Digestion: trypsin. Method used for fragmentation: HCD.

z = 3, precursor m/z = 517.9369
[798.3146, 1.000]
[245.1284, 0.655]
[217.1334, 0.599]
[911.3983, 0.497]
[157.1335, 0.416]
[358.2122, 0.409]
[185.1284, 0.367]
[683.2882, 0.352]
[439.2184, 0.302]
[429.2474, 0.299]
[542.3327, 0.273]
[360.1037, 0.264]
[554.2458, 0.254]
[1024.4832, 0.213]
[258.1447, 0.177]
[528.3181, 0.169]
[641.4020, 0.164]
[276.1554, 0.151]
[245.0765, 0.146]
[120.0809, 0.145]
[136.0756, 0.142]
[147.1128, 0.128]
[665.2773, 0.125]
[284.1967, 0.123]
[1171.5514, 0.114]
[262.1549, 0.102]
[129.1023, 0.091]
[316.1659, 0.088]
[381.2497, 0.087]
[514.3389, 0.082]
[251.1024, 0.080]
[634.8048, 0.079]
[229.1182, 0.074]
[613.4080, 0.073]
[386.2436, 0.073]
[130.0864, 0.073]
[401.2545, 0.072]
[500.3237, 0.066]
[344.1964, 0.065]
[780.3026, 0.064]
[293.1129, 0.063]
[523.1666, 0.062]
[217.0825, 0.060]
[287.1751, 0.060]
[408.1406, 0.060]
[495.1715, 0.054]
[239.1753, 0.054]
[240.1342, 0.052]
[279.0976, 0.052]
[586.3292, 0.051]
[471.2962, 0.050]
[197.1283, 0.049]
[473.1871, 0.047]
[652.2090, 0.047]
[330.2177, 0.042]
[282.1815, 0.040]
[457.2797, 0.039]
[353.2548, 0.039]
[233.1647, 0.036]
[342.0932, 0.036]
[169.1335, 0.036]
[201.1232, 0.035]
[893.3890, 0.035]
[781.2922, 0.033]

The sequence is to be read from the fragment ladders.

For precursor m/z 517.9369 and charge 3+: neutral mass 1550.789 Da.

y series, read from the C-terminus, beginning at water plus a proton (19.018):
y1 147.1128: +128.0950 = K
y2 276.1554: +129.0426 = E
y3 439.2184: +163.0630 = Y
y4 554.2458: +115.0274 = D
y5 683.2882: +129.0424 = E
y6 798.3146: +115.0264 = D
y7 911.3983: +113.0837 = L/I
y8 1024.4832: +113.0849 = L/I
y9 1171.5514: +147.0682 = F
Last y ion to whole peptide (MH+): 380.24 = a gap of unknown composition

For the b series, read from the N-terminus and start from a proton (1.007):
b2 185.1284: +184.1211 = a gap that fits A + L/I (order open)
b3 284.1967: +99.0683 = V
b4 381.2497: +97.0530 = P
b5 528.3181: +147.0684 = F
b6 641.4020: +113.0839 = L/I

These singly charged ions give only part of the sequence: <gap 184.1211>VPFLLDEDYEK. Mass does not tell L from I, so L stands for either.

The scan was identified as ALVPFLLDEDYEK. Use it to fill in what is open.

AL weighs 184.121, for the gap of 184.1211.
Peptide mass: 1550.787 Da (calculated).

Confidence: almost certain
Interpreted peaks:
immonium F 120.0809
y1-H2O 129.1023
y1-NH3 130.0864
immonium Y 136.0756
y1 147.1128
a2 157.1335
internal VP-CO 169.1335
b2 185.1284
internal VP 197.1283
internal LD-CO 201.1232
internal DE-CO 217.0825
internal PF-CO 217.1334
internal LD 229.1182
internal DE 245.0765
internal PF 245.1284
internal DY-CO 251.1024
y2-H2O 258.1447
y2 276.1554
internal DY 279.0976
b3 284.1967
internal YE 293.1129
internal DED-H2O 342.0932
internal VPF 344.1964
a4 353.2548
internal PFL 358.2122
internal DED 360.1037
b4 381.2497
internal EDY 408.1406
y3 439.2184
internal LVPF 457.2797
internal PFLL 471.2962
internal LDED 473.1871
a5 500.3237
internal DEDY 523.1666
b5 528.3181
y4 554.2458
a6 613.4080
y10++ 634.8048
b6 641.4020
y5-H2O 665.2773
y5 683.2882
y6-H2O 780.3026
y6-NH3 781.2922
y6 798.3146
y7-H2O 893.3890
y7 911.3983
y8 1024.4832
y9 1171.5514